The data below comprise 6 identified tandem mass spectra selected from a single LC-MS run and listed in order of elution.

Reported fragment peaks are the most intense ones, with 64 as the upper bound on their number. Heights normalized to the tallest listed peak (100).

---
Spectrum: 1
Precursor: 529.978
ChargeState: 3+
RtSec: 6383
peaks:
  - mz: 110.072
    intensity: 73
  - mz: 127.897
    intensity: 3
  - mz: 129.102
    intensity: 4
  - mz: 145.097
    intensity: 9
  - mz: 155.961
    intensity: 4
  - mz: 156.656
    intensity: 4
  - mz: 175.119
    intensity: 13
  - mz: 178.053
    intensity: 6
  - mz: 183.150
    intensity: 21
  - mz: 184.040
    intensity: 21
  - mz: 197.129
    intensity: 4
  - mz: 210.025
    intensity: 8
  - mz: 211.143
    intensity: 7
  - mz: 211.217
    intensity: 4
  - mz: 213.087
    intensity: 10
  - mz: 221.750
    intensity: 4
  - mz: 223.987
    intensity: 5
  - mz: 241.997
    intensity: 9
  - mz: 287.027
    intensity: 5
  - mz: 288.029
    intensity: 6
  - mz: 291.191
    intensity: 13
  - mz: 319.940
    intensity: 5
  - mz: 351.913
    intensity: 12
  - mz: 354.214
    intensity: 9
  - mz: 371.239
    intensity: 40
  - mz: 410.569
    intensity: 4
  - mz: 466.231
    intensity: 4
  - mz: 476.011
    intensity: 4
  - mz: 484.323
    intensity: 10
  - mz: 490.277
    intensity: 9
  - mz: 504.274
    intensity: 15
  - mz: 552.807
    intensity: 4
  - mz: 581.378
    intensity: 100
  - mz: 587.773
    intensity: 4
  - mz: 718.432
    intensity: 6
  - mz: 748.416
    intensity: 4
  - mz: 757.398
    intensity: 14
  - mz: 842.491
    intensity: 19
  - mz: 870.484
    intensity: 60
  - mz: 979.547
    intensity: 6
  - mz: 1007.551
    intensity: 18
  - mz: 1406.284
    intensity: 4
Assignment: TAWRELLHPLPVR [very high]
Elemental formula: C74H118N22O17
Calculated monoisotopic mass: 1586.9045 Da
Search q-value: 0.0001
Fragment assignments: y1 +R at 175.119, y3 +PV at 371.239, y4 +L at 484.323, y5 +P at 581.378, y5++ at 291.191, y6 +H at 718.432, b6 at 757.398, b7 +L at 870.484, b8 +H at 1007.551, b8++ at 504.274, b9++ +P at 552.807, y3-NH3 at 354.214, a2 at 145.097, a7 at 842.491, a8 at 979.547, internal PL-CO at 183.150, internal PV at 197.129, internal PL at 211.143, H immonium at 110.072

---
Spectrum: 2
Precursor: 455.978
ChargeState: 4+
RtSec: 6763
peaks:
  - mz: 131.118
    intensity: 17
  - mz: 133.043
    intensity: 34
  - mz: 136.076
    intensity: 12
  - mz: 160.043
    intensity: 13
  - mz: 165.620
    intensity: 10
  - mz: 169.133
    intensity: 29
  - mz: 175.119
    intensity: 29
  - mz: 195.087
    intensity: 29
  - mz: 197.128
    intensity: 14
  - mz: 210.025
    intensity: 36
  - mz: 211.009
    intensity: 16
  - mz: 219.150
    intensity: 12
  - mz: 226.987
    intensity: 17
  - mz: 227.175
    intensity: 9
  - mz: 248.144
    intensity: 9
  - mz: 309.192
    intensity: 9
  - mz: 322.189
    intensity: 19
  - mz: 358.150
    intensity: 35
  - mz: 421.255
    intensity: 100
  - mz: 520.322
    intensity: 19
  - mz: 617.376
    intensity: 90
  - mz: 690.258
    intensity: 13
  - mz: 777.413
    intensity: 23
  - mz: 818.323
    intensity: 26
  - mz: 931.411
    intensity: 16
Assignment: GHYMSGGQLLC(+57.02)PVVFR [very high]
Elemental formula: C81H125N23O21S2
Calculated monoisotopic mass: 1819.8862 Da
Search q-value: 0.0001
Fragment assignments: y1 +R at 175.119, y2 +F at 322.189, y3 +V at 421.255, y4 +V at 520.322, y5 +P at 617.376, y5++ at 309.192, y6 +C(+57.02) at 777.413, b2 +GH at 195.087, b3 +Y at 358.150, b7 at 690.258, b8 +Q at 818.323, b9 +L at 931.411, internal PV-CO at 169.133, internal PV at 197.128, internal LL at 227.175, C(cam) immonium at 133.043, Y immonium at 136.076

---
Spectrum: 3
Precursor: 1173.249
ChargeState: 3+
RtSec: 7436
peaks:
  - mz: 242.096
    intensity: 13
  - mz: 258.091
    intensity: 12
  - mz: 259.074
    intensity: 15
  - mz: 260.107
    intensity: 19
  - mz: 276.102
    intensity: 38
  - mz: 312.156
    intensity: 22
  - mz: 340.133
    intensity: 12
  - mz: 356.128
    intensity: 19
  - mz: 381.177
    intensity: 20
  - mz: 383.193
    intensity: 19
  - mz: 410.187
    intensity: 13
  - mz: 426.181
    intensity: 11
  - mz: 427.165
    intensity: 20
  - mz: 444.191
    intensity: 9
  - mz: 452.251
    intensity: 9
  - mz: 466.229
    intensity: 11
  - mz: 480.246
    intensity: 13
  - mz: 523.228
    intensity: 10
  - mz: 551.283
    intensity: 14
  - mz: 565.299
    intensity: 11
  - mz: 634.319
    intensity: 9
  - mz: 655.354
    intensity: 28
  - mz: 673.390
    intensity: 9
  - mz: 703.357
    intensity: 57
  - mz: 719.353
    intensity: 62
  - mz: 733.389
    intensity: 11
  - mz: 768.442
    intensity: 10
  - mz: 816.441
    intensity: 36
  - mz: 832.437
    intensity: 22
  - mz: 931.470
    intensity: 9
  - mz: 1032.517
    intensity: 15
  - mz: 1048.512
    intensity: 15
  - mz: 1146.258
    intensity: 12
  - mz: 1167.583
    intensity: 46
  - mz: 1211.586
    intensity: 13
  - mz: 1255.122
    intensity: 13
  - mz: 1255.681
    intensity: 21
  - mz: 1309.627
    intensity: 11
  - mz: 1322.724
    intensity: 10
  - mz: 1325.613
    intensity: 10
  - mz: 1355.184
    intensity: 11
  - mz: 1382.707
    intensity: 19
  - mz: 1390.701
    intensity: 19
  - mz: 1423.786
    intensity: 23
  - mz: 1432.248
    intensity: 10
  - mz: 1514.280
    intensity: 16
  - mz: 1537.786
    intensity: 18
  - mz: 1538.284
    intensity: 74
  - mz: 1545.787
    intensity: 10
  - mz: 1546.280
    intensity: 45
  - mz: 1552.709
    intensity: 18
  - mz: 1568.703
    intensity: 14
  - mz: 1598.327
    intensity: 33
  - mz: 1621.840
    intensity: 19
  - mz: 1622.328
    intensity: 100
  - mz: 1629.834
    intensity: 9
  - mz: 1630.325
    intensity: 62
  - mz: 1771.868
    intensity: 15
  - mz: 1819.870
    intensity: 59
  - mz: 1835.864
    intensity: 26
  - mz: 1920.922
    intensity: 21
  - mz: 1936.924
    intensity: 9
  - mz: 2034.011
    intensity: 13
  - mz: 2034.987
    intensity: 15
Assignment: QM(+15.99)PAPDVATVAATSKLTPAVNENYTDIPVSNMR [high]
Elemental formula: C150H245N41O52S2
Calculated monoisotopic mass: 3516.7229 Da
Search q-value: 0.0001
Fragment assignments: y6 at 703.357, y7 +I at 816.441, y8 +D at 931.470, y9 +T at 1032.517, y11 +NY at 1309.627, y13 +NE at 1552.709, y16 +PAV at 1819.870, y17 +T at 1920.922, y18 +L at 2034.011, y29++ at 1537.786, y31++ +PA at 1621.840, b2 +QM(+15.99) at 276.102, b4 +PA at 444.191, b2-H2O at 258.091, b2-NH3 at 259.074, b3-NH3 at 356.128, b4-H2O at 426.181, b4-NH3 at 427.165, precursor-NH3+++ at 1167.583, internal PDV at 312.156, internal PAPD at 381.177, internal APDV at 383.193, internal PAPDV at 480.246, internal PAPDVA at 551.283

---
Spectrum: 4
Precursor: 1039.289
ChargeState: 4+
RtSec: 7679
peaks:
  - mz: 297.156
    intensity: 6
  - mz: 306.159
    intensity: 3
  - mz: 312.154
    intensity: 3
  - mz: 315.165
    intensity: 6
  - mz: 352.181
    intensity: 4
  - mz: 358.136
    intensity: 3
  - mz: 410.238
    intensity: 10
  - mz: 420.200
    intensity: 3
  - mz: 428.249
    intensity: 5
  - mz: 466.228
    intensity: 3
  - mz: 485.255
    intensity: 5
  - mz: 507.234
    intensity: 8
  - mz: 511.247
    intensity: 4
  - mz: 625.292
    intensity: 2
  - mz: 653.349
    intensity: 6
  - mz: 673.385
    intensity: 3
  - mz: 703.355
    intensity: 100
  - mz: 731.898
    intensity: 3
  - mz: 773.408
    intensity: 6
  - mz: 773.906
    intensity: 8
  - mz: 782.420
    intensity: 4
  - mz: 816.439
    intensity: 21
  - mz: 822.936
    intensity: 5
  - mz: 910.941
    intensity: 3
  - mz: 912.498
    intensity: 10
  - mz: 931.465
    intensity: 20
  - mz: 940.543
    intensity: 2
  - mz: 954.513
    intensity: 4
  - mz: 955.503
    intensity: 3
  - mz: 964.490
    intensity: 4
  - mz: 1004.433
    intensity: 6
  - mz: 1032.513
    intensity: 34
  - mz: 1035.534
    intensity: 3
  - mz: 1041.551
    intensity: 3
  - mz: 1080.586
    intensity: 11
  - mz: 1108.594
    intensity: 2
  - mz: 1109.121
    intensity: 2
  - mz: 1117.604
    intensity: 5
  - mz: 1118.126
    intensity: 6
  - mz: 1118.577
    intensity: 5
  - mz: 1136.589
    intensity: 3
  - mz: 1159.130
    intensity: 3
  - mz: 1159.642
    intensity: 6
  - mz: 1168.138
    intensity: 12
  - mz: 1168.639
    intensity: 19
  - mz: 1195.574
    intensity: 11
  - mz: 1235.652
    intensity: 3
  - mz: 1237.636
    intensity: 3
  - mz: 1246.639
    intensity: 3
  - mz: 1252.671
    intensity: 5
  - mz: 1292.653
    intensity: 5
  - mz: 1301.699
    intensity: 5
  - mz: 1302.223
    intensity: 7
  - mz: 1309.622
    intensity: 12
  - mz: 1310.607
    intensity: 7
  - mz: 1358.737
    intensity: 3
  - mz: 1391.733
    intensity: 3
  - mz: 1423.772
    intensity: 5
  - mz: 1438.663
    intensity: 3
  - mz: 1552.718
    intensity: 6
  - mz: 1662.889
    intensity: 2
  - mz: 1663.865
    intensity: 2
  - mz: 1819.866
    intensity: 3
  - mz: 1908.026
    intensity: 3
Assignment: VQSIPKQMPAPDVATVAATSKLTPAVNENYTDIPVSNMR [very high]
Elemental formula: C180H297N49O59S2
Calculated monoisotopic mass: 4153.1188 Da
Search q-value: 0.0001
Fragment assignments: y2 +MR at 306.159, y3 +N at 420.200, y4 +S at 507.234, y6 +PV at 703.355, y6++ at 352.181, y7 +I at 816.439, y8 +D at 931.465, y9 +T at 1032.513, y10 +Y at 1195.574, y11 +N at 1309.622, y12 +E at 1438.663, y13 +N at 1552.718, y16 +PAV at 1819.866, b3 +VQS at 315.165, b4 +I at 428.249, b8 at 912.498, b10 +PA at 1080.586, b12 +PD at 1292.653, b13 +V at 1391.733, b15++ +AT at 782.420, b16 +V at 1662.889, b22++ at 1117.604, b23++ +T at 1168.138, b27++ at 1358.737, b30+++ +ENY at 1041.551, b3-H2O at 297.156, b4-H2O at 410.238, b15-H2O++ at 773.408, b15-NH3++ at 773.906, b16-H2O++ at 822.936, b23-H2O++ at 1159.130, internal PDV at 312.154, internal NEN at 358.136, internal PKQM at 485.255, internal PAVNE at 511.247, internal PAVNEN at 625.292, b23-H2O++ isotope at 1159.642, b23++ isotope at 1168.639

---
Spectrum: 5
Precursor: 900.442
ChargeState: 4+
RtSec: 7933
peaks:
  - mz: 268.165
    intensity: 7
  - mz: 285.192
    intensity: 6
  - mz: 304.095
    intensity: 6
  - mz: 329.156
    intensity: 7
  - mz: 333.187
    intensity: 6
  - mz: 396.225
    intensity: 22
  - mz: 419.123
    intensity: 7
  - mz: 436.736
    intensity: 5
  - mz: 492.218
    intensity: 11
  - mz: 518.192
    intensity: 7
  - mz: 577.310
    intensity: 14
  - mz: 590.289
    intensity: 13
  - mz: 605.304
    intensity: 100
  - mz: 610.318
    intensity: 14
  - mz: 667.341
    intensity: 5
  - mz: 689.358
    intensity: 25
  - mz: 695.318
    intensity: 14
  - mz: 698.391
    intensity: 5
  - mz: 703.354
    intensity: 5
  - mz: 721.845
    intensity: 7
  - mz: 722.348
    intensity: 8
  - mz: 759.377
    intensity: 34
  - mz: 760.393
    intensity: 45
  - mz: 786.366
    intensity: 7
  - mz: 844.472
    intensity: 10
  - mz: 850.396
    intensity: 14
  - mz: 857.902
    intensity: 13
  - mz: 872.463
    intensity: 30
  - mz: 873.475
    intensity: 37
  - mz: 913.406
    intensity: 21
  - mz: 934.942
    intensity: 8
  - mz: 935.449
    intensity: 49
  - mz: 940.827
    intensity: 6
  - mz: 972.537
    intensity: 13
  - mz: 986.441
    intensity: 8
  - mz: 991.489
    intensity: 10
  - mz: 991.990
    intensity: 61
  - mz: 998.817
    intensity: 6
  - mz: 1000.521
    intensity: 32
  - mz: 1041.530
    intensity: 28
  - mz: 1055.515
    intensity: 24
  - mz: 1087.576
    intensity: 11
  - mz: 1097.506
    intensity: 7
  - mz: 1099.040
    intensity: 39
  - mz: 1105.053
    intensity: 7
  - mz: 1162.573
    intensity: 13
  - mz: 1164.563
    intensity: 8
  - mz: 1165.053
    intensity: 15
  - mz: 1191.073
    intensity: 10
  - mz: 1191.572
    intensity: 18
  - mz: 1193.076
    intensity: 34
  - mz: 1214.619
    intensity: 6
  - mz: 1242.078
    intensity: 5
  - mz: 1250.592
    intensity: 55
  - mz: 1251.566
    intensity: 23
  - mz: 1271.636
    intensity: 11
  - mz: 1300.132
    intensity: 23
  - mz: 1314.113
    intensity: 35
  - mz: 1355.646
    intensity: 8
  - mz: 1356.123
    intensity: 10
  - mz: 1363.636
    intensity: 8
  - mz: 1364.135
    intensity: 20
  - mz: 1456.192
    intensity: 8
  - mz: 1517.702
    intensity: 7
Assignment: AAYQPEMYRRGDYIPGLQVDGMDVLAVQEGTR [high]
Elemental formula: C156H244N44O50S2
Calculated monoisotopic mass: 3597.7344 Da
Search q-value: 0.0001
Fragment assignments: y3 +GTR at 333.187, y5 +QE at 590.289, y6 +V at 689.358, y7 +A at 760.393, y8 +L at 873.475, y9 +V at 972.537, y10 +D at 1087.576, b14++ at 857.902, b16++ +PG at 934.942, b17++ +L at 991.489, b18++ +Q at 1055.515, b19++ +V at 1105.053, b20++ +D at 1162.573, b21++ +G at 1191.073, b23++ +MD at 1314.113, b24++ +V at 1363.636, internal IPG at 268.165, internal DGM at 304.095, internal RGD at 329.156, internal PGLQ at 396.225, internal DGMD at 419.123, internal RGDY at 492.218, internal PGLQVD at 610.318, b21++ isotope at 1191.572, b24++ isotope at 1364.135

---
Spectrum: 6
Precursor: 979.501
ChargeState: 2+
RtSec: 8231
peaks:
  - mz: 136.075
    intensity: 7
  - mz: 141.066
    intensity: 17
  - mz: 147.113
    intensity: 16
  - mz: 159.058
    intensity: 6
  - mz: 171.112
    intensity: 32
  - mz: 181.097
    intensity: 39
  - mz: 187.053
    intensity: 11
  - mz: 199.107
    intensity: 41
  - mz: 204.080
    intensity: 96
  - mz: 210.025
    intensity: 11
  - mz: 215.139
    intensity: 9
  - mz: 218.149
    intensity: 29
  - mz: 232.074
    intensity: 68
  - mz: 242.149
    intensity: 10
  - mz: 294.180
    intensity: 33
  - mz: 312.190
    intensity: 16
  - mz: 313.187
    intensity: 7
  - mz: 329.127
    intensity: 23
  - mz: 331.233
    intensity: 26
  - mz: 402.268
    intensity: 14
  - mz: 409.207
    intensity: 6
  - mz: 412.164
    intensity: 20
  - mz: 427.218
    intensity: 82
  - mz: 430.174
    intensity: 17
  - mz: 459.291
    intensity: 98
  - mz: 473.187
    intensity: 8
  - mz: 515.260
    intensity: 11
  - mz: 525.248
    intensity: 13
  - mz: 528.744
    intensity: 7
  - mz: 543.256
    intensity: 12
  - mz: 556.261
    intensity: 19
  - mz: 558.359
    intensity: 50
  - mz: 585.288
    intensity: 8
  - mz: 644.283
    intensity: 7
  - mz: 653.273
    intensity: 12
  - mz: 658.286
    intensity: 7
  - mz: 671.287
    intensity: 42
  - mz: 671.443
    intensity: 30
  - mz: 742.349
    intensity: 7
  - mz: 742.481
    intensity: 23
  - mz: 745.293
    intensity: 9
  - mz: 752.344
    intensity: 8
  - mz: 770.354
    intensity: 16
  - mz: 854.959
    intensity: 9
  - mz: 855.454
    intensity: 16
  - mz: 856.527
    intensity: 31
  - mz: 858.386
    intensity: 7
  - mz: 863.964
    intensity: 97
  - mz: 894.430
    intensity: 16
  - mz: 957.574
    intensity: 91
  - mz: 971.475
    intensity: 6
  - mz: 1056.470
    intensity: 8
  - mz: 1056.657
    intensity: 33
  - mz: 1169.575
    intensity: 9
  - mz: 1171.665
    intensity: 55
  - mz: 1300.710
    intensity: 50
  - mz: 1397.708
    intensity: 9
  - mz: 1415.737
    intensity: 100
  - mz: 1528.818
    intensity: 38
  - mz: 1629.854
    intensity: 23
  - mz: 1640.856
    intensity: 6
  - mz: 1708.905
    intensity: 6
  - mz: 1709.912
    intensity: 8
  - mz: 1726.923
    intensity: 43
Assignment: C(+57.02)APTLDEDVTNALVGALAK [very high]
Elemental formula: C83H140N22O30S
Calculated monoisotopic mass: 1956.9826 Da
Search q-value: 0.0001
Fragment assignments: y1 +K at 147.113, y2 +A at 218.149, y3 +L at 331.233, y4 +A at 402.268, y5 +G at 459.291, y6 +V at 558.359, y7 +L at 671.443, y8 +A at 742.481, y9 +N at 856.527, y10 +T at 957.574, y12 +DV at 1171.665, y13 +E at 1300.710, y14 +D at 1415.737, y15 +L at 1528.818, y16 +T at 1629.854, y17 +P at 1726.923, y17++ at 863.964, b2 +C(+57.02)A at 232.074, b3 +P at 329.127, b4 +T at 430.174, b5 +L at 543.256, b6 +D at 658.286, y17-H2O at 1708.905, y17-H2O++ at 854.959, y17-NH3++ at 855.454, b4-H2O at 412.164, b5-H2O at 525.248, a2 at 204.080, a5 at 515.260, internal PT-CO at 171.112, internal PT-H2O at 181.097, internal PT at 199.107, internal TL at 215.139, internal GAL at 242.149, internal PTL-H2O at 294.180, internal PTL at 312.190, internal GALA at 313.187, internal PTLD at 427.218, internal LDED at 473.187, internal PTLDE at 556.261, internal PTLDED at 671.287, y17-H2O isotope at 1709.912

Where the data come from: Species listed for the study: Leishmania tarentolae and Trypanosoma cruzi cruzi. Proteins precipitated in cold ammonium acetate/methanol, digested with trypsin, analysed by nanoLC-MS/MS on a Q Exactive Plus with EASY-nanoLC 1000, label-free. Digestion of the proteins employed trypsin.